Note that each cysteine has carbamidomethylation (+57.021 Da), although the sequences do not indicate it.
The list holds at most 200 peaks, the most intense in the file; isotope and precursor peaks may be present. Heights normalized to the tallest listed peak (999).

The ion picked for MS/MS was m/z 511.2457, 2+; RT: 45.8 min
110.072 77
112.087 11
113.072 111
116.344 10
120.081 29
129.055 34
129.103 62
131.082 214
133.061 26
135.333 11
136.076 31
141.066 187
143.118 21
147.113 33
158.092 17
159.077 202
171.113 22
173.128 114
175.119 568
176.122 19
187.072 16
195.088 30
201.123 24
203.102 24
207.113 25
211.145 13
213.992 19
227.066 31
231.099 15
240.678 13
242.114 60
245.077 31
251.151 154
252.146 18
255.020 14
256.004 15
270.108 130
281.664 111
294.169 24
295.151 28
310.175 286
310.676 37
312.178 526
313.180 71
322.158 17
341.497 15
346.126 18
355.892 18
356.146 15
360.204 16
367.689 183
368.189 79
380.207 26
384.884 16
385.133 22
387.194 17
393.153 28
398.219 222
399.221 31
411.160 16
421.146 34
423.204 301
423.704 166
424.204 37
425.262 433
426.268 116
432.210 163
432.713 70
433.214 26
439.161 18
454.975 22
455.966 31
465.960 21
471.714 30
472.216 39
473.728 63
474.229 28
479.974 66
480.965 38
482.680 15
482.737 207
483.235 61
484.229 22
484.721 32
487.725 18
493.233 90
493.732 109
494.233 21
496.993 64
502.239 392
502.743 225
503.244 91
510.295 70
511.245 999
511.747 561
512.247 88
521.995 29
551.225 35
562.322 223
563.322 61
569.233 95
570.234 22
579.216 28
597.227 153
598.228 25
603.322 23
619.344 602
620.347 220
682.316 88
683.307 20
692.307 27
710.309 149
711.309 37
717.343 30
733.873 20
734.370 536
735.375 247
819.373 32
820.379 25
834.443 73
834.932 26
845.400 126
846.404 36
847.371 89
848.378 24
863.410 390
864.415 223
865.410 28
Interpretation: GTEDGHLHR (99%)
Molecular formula: C41H64N16O15; Share of listed intensity explained: 83%; Organism: Homo sapiens; Order not fixed by the main ion series: none
Marked peaks: y1 at 175.12, y2 at 312.18, y3 at 425.26, y4 at 562.32, y4²⁺ at 281.66, y5 at 619.34, y5²⁺ at 310.18, y6 at 734.37, y6²⁺ at 367.69, y7 at 863.41, y7²⁺ at 432.21, y8²⁺ at 482.74, b2 at 159.08, b6 at 597.23, b7 at 710.31, b8 at 847.37, y1-NH3 at 158.09, y2-H2O at 294.17, y2-NH3 at 295.15, y6-NH3 at 717.34, y7-H2O at 845.40, y7-H2O²⁺ at 423.20, y8-H2O²⁺ at 473.73, b2-H2O at 141.07, b3-H2O at 270.11, b4-H2O at 385.13, b6-H2O at 579.22, b7-H2O at 692.31, a2 at 131.08, a6 at 569.23, a7 at 682.32, a8 at 819.37, parent-H2O²⁺ at 502.24, parent²⁺ at 511.25, internal-GH at 195.09, internal-TE-CO at 203.10, internal-ED-H2O at 227.07, internal-TE at 231.10, internal-ED at 245.08, internal-HL at 251.15, internal-TED at 346.13, internal-EDGH at 439.16, imm(H) at 110.07, imm(R-NH3) at 112.09, y1 13C at 176.12, y5²⁺ 13C at 310.68, y2 13C at 313.18, y6²⁺ 13C at 368.19, y7-H2O²⁺ 13C at 423.70, y7-H2O²⁺ 13C2 at 424.20, y3 13C at 426.27, y7²⁺ 13C at 432.71, y7²⁺ 13C2 at 433.21, y8-H2O²⁺ 13C at 474.23, y8²⁺ 13C at 483.24, parent-H2O²⁺ 13C at 502.74, parent-H2O²⁺ 13C2 at 503.24, parent²⁺ 13C at 511.75, parent²⁺ 13C2 at 512.25, y4 13C at 563.32, a6 13C at 570.23, b6 13C at 598.23, y5 13C at 620.35, b7 13C at 711.31, y6 13C at 735.38, a8 13C at 820.38, y7-H2O 13C at 846.40, b8 13C at 848.38, y7 13C at 864.42

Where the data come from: The sample is from Homo sapiens. Fragmented using HCD.